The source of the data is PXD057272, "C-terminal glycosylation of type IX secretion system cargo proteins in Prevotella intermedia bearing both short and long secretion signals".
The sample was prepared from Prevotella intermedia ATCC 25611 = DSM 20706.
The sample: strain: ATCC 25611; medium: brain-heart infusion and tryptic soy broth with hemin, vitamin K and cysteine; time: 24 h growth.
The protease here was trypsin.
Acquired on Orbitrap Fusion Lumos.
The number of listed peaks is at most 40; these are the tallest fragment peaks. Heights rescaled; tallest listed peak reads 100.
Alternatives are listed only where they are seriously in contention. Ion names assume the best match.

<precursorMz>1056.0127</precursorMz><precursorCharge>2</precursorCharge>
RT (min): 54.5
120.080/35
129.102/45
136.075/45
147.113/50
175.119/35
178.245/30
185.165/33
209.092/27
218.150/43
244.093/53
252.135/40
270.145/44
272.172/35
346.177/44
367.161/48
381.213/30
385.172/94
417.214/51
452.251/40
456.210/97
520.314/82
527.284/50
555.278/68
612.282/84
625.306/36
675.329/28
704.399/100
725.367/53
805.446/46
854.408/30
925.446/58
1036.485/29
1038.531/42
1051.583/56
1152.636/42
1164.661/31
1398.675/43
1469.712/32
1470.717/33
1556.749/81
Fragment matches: 147.113 (y1), 218.150 (y2), 381.213 (y3), 452.251 (y4), 612.282 (y5), 725.367 (y6), 854.408 (y7), 925.446 (y8), 1038.531 (y9), 1398.675 (y12), 1469.712 (y13), 1556.749 (y14), 270.145 (b2), 385.172 (b3), 456.210 (b4), 555.278 (b5), 129.102 (y1-H2O), 252.135 (b2-H2O), 367.161 (b3-H2O), 527.284 (a5), 136.075 (Imm-Y), 1470.717 (y13 isotope)
Ranking:
1) [Delta:H(2)C(2)]-DKDAVSAC[Carbamidomethyl]SLLAEIC[Carbamidomethyl]AYAK	85%
Mass error: +1.6 ppm
Bonds covered: 15 of 18
Order not fixed by the main ion series: D1-K2, C8-L10